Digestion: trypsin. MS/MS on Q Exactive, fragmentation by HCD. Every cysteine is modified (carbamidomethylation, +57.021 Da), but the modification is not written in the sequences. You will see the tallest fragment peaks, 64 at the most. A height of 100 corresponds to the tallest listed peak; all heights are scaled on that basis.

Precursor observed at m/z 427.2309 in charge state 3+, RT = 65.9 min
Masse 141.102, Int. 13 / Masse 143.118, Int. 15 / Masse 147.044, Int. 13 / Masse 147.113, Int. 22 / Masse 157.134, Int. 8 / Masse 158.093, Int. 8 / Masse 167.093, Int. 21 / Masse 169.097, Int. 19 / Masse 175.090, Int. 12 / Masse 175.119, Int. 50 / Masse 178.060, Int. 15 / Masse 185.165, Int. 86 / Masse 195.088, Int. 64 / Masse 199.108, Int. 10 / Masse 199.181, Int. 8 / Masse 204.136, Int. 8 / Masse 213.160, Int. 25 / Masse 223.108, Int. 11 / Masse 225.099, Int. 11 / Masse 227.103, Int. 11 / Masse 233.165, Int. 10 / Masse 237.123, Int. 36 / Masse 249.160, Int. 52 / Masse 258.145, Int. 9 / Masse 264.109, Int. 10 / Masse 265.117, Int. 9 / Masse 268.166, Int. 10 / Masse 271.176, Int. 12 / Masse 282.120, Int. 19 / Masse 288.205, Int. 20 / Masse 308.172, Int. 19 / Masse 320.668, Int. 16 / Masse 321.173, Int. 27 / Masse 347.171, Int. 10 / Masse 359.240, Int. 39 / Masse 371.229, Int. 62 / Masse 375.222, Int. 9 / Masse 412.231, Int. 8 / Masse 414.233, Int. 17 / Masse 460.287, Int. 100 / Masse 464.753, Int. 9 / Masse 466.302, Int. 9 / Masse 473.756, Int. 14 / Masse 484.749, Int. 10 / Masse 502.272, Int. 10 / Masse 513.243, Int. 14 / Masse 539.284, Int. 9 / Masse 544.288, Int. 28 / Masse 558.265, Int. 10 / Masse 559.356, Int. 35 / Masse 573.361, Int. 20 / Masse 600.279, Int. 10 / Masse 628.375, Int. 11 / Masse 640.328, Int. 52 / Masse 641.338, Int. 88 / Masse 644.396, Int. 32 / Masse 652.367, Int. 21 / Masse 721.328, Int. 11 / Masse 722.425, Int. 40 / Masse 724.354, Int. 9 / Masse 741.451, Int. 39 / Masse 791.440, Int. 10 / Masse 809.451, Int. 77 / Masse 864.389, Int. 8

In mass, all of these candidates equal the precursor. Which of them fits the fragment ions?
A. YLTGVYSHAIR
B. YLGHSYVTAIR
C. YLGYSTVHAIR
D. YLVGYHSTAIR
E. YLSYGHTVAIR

Result: B, YLGHSYVTAIR. Counting the matched b and y ions gives 4 for A, 11 for B, 5 for C, 5 for D and 6 for E.

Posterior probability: 0.99
Peak labels:
ion	m/z
y1-NH3	158.093
y1	175.119
a2	249.160
internal GHS-H2O	264.109
y2-NH3	271.176
internal GHS	282.120
y2	288.205
internal LGH	308.172
y3	359.240
y4	460.287
y8-H2O++	464.753
y8++	473.756
y9++	502.272
b10-H2O++	544.288
b5	558.265
y5	559.356
b6	721.328
y6	722.425
y7-H2O	791.440
y7	809.451